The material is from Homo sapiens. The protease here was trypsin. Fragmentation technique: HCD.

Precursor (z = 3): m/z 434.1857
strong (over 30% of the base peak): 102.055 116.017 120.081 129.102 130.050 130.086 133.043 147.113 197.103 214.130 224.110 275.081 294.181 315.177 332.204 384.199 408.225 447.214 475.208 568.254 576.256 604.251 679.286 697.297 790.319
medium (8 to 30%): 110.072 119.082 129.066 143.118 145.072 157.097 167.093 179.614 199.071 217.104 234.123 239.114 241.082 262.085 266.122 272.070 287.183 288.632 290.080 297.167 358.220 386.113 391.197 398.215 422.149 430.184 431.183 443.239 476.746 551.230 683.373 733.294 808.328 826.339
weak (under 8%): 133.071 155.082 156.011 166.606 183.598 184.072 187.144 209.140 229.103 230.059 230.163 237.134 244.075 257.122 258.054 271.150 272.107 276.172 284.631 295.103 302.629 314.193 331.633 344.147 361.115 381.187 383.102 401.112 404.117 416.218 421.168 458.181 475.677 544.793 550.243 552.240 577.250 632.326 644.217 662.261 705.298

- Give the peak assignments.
  147.113 → y1
294.181 → y2
408.225 → y3
568.254 → y4
284.631 → y4²⁺
697.297 → y5
826.339 → y6
214.130 → b2
315.177 → b3
475.208 → b4
604.251 → b5
302.629 → b5²⁺
733.294 → b6
129.102 → y1-H2O
130.086 → y1-NH3
276.172 → y2-H2O
391.197 → y3-NH3
550.243 → y4-H2O
551.230 → y4-NH3
679.286 → y5-H2O
808.328 → y6-H2O
197.103 → b2-NH3
297.167 → b3-H2O
458.181 → b4-NH3
229.103 → b4-H2O²⁺
287.183 → a3
447.214 → a4
576.256 → a5
705.298 → a6
244.075 → internal TC[Carbamidomethyl]-H2O
262.085 → internal TC[Carbamidomethyl]
272.070 → internal C[Carbamidomethyl]E-H2O
275.081 → internal C[Carbamidomethyl]N
290.080 → internal C[Carbamidomethyl]E
422.149 → internal C[Carbamidomethyl]NF
102.055 → imm(E)
120.081 → imm(F)
133.043 → imm(C(cam))

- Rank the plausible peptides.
    GRTC[Carbamidomethyl]EEC[Carbamidomethyl]NFK - confident

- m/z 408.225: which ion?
  m/z 408.225: y3, the last 3 residues (NFK), charge 1+.

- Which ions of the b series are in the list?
  b2, b3, b4, b5 and b6.

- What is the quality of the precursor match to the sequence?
  The calculated m/z equals 434.1851; accordingly, the error equals +1.3 ppm.

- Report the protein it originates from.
  Integrin beta-4 (ITGB4, P16144), residues 645 to 654.